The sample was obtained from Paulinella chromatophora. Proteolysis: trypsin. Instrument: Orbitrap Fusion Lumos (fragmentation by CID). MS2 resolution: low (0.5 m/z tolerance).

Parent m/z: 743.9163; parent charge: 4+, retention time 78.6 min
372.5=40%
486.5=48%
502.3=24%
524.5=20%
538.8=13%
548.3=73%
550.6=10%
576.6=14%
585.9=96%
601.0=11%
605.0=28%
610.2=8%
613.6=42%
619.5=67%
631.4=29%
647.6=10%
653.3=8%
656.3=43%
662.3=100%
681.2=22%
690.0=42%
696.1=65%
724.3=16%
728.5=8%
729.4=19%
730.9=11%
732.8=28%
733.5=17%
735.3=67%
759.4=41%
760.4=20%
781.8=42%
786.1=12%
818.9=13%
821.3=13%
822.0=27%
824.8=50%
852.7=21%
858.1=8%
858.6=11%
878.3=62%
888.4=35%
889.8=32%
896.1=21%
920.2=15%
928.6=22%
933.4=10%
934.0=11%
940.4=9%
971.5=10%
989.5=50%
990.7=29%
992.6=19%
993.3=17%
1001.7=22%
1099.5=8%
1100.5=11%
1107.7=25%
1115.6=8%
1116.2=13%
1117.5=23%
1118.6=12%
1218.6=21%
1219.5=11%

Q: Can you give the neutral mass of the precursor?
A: 2971.636 Da, obtained as 4 × (m/z − 1.00728).

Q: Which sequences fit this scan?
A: (tmt)-RLEDIDK(tmt)QNALTQTEQETLIR (99%)

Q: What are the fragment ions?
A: 372.5 (b4^2), 486.5 (b6^2), 502.3 (y4), 548.3 (b10^3), 585.9 (b11^3), 619.5 (b12^3), 631.4 (y5), 696.1 (b14^3), 759.4 (y6), 760.4 (y6 iso1), 786.1 (b9^2), 878.3 (b11^2), 888.4 (y7), 896.1 (b19^3), 928.6 (b12^2), 971.5 (b6), 989.5 (y8), 990.7 (y8 iso1), 992.6 (b13^2 or y15-18^2), 1001.7 (y15^2), 1100.5 (y9-17), 1107.7 (b15^2), 1115.6 (y17^2), 1117.5 (y9), 1118.6 (y9 iso1), 1218.6 (y10), 1219.5 (y10 iso1)

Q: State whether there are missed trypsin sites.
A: 2, on the C-terminal side of R1 and K7.

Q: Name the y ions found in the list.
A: y4, y5, y6, y7, y8, y9, y10, y15 and y17.

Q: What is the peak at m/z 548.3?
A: At m/z 548.3 the ion is b10^3, which denotes the first 10 residues (RLEDIDKQNA), charge 3+.